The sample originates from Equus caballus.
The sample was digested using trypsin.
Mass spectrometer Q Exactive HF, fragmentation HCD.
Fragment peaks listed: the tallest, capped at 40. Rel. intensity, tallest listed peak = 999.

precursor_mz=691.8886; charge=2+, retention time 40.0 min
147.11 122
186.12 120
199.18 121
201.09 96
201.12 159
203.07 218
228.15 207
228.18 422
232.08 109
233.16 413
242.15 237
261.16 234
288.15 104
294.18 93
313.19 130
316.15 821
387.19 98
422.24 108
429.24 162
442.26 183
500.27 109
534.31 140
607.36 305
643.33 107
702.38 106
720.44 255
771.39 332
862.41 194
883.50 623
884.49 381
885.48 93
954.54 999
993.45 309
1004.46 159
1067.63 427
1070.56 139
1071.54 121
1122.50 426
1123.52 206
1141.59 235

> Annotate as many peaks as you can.
y1 = 147.11, y2 = 294.18, y3 = 422.24, y4 = 607.36, y5 = 720.44, y6 = 883.50, y6(2+) = 442.26, y7 = 954.54, y8 = 1067.63, y8(2+) = 534.31, b2 = 203.07, b3 = 316.15, b4 = 429.24, b5 = 500.27, a3 = 288.15

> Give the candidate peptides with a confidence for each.
1. SDILAYLK(cam)QFK, fairly high, 90%

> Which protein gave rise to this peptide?
Glutathione peroxidase (A0A3Q2KSE6), residues 225 to 235 (not unique: other genes encoding it, 1).

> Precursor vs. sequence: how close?
Calculated m/z: 691.8876; error: +1.5 ppm.

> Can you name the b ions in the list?
b2, b3, b4 and b5.